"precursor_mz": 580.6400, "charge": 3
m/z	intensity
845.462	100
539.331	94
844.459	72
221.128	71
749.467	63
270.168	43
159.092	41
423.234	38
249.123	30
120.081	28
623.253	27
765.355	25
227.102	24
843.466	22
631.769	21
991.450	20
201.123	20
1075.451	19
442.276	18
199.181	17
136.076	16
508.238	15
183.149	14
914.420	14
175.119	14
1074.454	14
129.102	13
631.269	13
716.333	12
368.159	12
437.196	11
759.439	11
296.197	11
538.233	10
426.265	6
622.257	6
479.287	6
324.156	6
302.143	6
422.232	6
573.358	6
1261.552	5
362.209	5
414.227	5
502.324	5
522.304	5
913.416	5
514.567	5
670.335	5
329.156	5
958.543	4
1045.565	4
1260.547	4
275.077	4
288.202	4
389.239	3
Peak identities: 175.119 y1 +R, 442.276 y4 +PLG, 539.331 y5 +P, 270.168 y5^2+, 749.467 y7 +PL, 508.238 b4, 765.355 b6 +AW, 991.450 b8 +PE, 522.304 y5-NH3, 958.543 y9-NH3, 324.156 int PEP, 136.076 imm(Y), 159.092 imm(W)
Top candidate: TKYDAWPEPLPPLGR (probable)
PTMs: none; Chemical formula: C82H122N20O22; Bond coverage: 6 of 14; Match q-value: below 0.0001; Organism: Caenorhabditis elegans; Neutral mass: 1738.898 Da; Stretches of unproven order: T1-D4, A5-W6, P7-E8, P9-L10, P12-G14

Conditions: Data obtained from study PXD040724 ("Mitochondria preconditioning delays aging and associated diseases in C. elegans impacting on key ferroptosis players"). Sample organism: Caenorhabditis elegans. Recorded for this sample: material: whole worms; extract: tryptic digest of worm lysate. The protease here was trypsin. Analysis was carried out on Q Exactive.